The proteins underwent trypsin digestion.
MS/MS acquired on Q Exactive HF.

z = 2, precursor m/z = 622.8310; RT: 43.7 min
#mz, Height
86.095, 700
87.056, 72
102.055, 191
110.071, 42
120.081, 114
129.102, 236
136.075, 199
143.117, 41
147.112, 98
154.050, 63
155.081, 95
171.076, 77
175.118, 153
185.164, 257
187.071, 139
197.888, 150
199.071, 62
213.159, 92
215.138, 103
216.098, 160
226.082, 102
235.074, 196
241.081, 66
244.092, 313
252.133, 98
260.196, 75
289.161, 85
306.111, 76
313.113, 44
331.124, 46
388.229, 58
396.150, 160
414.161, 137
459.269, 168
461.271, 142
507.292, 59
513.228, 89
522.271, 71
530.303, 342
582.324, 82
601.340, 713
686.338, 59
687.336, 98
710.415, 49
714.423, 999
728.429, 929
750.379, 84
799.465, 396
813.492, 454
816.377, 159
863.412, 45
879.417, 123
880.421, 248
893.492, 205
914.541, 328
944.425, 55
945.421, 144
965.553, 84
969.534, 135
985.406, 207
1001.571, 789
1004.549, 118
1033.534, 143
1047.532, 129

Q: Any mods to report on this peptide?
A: None to report.

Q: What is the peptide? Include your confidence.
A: NESTVIAAAVGGR (firm, 99%)

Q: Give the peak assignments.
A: immonium L/I at 86.095 | a1 at 87.056 | immonium E at 102.055 | y1 at 175.118 | a2 at 216.098 | b2-H2O at 226.082 | b2 at 244.092 | y3 at 289.161 | b3-H2O at 313.113 | b3 at 331.124 | y4 at 388.229 | b4-H2O at 414.161 | y5 at 459.269 | b5-H2O at 513.228 | y6 at 530.303 | y7 at 601.340 | y8 at 714.423 | y9 at 813.492 | y10 at 914.541 | y11 at 1001.571
Another precursor seems to contribute: VLSM(+15.99)APGLSNLK/2 at m/z 623.35, with y1 at 147.112 | b2 at 213.159 | y2 at 260.196 | y4 at 461.271 | y7 at 728.429 | y8 at 799.465 | y10 at 1033.534